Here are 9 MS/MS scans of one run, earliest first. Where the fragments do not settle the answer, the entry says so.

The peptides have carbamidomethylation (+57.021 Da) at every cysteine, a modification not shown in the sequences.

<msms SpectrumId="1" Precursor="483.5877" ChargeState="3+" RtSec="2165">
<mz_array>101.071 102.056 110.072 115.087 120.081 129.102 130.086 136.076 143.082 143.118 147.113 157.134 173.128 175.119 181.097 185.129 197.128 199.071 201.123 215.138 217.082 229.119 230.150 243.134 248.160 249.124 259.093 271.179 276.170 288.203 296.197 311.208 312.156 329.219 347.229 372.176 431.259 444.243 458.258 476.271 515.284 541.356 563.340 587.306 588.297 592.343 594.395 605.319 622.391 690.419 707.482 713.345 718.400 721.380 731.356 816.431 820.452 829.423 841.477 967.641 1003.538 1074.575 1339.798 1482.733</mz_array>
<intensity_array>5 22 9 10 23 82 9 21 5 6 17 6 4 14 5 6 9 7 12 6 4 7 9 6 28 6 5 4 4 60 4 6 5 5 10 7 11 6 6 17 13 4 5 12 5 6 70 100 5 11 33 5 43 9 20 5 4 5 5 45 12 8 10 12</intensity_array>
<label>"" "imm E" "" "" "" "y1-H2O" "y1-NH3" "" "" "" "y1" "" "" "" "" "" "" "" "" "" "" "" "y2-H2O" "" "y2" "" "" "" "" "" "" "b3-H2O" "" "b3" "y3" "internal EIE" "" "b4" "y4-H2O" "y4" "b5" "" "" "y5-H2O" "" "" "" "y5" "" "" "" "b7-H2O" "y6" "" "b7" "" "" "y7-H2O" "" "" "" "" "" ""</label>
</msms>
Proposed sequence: SKLDASEIEEVTK
Reliability: 0.99
Mods: none
Chemical formula: C61H105N15O25
Theoretical neutral mass: 1447.7406 Da
Share of listed intensity explained: 45%

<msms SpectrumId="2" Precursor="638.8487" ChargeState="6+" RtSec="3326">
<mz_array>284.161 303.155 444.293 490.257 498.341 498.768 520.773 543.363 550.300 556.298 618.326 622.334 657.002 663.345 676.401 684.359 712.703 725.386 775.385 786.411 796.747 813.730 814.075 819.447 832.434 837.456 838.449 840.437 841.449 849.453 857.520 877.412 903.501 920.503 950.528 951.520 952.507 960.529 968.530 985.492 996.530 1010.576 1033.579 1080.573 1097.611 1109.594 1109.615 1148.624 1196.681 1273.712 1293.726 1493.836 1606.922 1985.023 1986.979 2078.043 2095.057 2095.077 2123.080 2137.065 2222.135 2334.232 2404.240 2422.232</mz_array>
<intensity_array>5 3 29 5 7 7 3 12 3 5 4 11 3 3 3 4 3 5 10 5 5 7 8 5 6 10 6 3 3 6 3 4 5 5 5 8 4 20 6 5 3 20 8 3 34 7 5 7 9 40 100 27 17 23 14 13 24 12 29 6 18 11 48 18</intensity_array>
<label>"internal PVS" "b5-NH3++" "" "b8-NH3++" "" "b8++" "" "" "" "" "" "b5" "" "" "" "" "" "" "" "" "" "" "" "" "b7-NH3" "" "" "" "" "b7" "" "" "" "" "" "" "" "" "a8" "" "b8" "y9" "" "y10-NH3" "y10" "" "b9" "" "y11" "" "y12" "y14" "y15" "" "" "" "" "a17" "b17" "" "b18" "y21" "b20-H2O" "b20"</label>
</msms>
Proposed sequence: KIQHDLNFLQEKYVNDHVISIPVSPTRNPALNK
Reliability: 0.90
Mods: none
Chemical formula: C172H275N49O50
Theoretical neutral mass: 3827.0482 Da
Share of listed intensity explained: 54%

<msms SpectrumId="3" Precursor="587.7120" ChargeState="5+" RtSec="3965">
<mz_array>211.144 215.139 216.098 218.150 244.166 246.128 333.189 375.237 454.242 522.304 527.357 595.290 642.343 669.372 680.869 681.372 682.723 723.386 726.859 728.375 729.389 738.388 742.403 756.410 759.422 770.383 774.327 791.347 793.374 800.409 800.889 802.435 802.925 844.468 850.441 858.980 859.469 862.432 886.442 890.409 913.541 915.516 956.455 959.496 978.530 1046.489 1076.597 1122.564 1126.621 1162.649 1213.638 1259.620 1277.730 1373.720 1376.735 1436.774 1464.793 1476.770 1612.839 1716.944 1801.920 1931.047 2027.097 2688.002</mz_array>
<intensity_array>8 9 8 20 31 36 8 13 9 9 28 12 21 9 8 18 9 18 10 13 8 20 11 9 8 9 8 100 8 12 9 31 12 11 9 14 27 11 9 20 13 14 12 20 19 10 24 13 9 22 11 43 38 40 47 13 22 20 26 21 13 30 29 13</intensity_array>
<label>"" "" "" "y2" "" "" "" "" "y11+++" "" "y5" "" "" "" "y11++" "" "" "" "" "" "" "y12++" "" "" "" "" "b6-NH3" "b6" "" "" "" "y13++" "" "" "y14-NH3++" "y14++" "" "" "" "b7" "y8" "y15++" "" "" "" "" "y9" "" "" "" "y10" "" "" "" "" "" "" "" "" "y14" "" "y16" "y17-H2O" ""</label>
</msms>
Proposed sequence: WREDFGVNTILKDFHYEEKPIVAK
Reliability: 0.90
Mods: none
Chemical formula: C137H204N34O38
Theoretical neutral mass: 2933.5076 Da
Share of listed intensity explained: 35%
Likely also present: CLILHYDMLNELPK (3+), giving y2 244.166, y7 844.468, y8 959.496, b8 1046.489, y10 1259.620

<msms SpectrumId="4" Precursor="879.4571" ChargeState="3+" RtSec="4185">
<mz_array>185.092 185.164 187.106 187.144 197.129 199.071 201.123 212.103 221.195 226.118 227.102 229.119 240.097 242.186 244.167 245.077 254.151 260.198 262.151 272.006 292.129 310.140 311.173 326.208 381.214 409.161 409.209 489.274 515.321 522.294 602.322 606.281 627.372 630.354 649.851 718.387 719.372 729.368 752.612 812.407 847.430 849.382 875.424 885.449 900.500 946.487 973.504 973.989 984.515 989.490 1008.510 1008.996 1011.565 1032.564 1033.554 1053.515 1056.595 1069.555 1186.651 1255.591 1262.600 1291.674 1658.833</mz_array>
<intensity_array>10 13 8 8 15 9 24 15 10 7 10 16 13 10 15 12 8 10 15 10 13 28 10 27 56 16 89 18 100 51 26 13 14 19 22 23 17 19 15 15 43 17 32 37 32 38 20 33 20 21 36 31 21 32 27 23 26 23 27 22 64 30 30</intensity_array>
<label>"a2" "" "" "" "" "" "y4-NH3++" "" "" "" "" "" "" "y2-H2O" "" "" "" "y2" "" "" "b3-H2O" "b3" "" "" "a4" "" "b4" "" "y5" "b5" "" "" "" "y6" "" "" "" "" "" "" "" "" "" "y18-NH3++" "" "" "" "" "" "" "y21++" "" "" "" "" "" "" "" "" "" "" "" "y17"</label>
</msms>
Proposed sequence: (pyro)-QTPVIVASAQGGMDIEGVAAKDPSAIK
Reliability: 0.90
Mods: cyclisation to pyroglutamate on the N-terminus
Chemical formula: C114H190N30O39S
Theoretical neutral mass: 2635.3527 Da
Share of listed intensity explained: 34%

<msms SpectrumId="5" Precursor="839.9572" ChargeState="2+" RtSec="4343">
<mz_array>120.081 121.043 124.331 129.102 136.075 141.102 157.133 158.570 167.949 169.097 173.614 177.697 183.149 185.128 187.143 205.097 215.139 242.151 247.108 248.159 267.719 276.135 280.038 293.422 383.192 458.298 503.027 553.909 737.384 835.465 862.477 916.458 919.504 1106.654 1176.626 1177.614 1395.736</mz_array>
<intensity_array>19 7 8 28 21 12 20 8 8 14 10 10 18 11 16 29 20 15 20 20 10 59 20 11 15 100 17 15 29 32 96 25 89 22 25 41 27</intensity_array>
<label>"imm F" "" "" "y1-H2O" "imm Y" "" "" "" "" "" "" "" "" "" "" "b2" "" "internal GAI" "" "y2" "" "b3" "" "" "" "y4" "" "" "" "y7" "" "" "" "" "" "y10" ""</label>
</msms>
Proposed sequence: FGAILENVVYDPITK
Reliability: 0.90
Mods: none
Chemical formula: C79H123N17O23
Theoretical neutral mass: 1677.8978 Da
Share of listed intensity explained: 39%

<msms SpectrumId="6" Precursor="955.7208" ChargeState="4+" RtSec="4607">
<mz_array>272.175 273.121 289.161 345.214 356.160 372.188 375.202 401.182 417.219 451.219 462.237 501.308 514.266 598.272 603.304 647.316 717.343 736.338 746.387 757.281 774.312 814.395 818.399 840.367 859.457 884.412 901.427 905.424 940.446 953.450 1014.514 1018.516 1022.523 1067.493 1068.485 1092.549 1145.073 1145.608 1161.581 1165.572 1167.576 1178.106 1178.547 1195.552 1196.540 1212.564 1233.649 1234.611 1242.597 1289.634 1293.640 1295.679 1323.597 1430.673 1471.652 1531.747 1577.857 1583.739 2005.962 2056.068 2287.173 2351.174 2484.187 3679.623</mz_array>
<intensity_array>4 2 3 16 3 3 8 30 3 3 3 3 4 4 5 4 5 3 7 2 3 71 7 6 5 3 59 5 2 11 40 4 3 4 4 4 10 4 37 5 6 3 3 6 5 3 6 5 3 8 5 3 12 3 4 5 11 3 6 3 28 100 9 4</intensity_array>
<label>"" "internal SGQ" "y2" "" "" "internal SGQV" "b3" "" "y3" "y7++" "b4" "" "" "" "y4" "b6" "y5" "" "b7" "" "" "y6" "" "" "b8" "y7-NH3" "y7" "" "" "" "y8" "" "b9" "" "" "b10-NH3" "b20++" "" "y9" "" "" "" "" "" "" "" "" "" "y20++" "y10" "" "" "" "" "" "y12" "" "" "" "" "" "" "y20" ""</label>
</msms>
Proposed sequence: NLFSGQVLYSQVPAYHENQINQQFLSPNWQNR
Reliability: 0.99
Mods: none
Chemical formula: C172H251N49O51
Theoretical neutral mass: 3818.8554 Da
Share of listed intensity explained: 47%
Likely also present: DVWIPAGNTGM(ox)EPGKTSFFQALGVPTK (3+), giving y3 345.214, b3 401.182, b4 514.266, y23 2351.174

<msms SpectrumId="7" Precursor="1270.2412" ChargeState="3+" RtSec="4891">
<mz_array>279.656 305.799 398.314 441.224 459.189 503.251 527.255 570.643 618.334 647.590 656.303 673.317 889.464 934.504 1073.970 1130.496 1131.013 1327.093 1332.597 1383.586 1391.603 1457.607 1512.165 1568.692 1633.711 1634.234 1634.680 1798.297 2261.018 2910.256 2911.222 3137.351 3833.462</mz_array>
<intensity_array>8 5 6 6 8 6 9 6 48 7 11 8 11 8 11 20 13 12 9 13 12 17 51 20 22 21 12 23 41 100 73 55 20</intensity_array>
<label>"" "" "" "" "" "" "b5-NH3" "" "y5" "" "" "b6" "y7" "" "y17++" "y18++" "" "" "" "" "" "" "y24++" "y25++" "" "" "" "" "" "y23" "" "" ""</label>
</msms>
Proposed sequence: TISNQELIEENYDLYESINEEYDDRDWGSLR
Reliability: 0.60
Other contenders: none of these, 0.40

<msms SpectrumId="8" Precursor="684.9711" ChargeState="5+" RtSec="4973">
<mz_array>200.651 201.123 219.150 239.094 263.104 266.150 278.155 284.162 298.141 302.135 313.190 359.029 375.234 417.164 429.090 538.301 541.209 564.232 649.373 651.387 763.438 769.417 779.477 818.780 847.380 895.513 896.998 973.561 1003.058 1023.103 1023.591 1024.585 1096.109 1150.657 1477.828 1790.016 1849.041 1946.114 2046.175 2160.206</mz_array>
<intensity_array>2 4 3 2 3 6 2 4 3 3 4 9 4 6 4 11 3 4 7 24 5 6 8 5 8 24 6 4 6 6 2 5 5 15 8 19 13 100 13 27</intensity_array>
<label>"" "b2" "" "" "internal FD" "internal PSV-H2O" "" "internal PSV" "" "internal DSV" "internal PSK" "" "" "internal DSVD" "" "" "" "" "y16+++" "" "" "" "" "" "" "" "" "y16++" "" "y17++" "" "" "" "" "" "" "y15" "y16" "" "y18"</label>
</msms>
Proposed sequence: ISITDPSVFDSVDVPSKDVLEELKLYISRR
Reliability: 0.60
Other contenders: none of these, 0.40

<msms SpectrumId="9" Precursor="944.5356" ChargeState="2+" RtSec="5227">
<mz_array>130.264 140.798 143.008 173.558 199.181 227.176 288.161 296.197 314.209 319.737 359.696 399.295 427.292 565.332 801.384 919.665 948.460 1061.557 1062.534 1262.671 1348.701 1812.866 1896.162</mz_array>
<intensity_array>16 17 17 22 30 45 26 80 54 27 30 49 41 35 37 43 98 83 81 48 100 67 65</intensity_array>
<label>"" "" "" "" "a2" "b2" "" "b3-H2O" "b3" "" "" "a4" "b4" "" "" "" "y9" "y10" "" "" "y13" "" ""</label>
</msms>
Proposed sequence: ILSLISSILSNGLDDSLK
Reliability: 0.90
Mods: none
Chemical formula: C83H146N20O29
Theoretical neutral mass: 1887.0565 Da
Share of listed intensity explained: 52%

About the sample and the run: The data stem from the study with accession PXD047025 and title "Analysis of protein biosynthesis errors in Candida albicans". Sample organism: Candida albicans. Experimental condition: strain: T0; genotype: wild type; material: cells; medium: YPD; time: exponential phase (OD 1.0-1.5). Cleavage enzyme: trypsin. Data acquired on Q Exactive.